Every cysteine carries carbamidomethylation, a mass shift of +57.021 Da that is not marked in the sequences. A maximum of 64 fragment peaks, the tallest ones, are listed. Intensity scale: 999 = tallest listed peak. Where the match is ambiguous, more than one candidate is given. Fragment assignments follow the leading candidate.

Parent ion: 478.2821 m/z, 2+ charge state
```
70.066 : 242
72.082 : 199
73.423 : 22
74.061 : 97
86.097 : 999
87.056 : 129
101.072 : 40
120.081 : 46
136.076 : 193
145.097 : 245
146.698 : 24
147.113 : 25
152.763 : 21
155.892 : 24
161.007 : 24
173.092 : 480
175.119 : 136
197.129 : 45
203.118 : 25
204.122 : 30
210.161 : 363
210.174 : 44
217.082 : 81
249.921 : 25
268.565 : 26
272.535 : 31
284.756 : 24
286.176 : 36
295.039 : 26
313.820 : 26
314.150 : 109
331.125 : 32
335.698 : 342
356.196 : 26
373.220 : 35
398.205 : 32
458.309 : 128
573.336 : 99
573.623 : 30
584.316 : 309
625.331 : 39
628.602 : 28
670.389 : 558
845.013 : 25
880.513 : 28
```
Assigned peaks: {"175.12": "y1", "458.31": "y4", "573.34": "y5", "670.39": "y6", "335.70": "y6²⁺", "173.09": "b2", "286.18": "b3", "74.06": "a1", "145.10": "a2", "70.07": "imm(P)", "72.08": "imm(V)", "86.10": "imm(L/I)"}
Rank 1: TALPDAVLR
Chance of being right: 99%
Lower-ranked matches: nothing close
Mods: none
Chemical formula: C42H74N12O13
Calculated mass: 954.5498 Da
Precursor error: -0.2 ppm
Intensity explained: 64%
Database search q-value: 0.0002
Protein: Ribosomal protein uS12 methylthiotransferase RimO (rimO, Q55803)
Location: 289-297
Organism: Synechocystis sp.
Neutral mass: 954.550 Da

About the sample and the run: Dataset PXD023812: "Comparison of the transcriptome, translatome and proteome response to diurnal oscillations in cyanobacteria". Sample organism: Synechocystis sp. PCC 6803 substr. GT-I. The digest was prepared with trypsin. Precursors were fragmented using HCD; instrument: Q Exactive HF.